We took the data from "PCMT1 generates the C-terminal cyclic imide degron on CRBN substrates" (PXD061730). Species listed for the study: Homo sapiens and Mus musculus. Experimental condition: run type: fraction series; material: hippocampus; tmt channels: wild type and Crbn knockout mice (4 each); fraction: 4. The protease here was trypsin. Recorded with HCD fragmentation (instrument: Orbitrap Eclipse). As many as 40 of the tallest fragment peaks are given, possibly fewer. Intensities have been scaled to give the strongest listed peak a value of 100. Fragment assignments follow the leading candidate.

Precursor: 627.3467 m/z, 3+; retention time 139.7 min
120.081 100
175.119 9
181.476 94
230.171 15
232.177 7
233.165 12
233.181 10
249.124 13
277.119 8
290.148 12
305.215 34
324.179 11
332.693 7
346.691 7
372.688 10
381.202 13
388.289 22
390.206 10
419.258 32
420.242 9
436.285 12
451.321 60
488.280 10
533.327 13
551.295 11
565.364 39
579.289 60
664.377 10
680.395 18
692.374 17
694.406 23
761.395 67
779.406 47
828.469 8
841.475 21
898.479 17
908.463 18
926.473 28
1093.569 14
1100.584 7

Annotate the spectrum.
451.321	y1 +K(tmtpro)
565.364	y2 +N
694.406	y3 +E
841.475	y4 +F
419.258	b1 +(tmtpro)-N
579.289	b2 +C(cam)
692.374	b3 +I
779.406	b4 +S
926.473	b5 +F
761.395	b4-H2O
908.463	b5-H2O
551.295	a2
664.377	a3
898.479	a5
249.124	internal FE-CO
277.119	internal FE
390.206	internal IFE
120.081	imm. F
305.215	tag ion

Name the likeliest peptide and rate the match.
(tmtpro)-NC(cam)ISFIFENK(tmtpro) (confidence 0.99)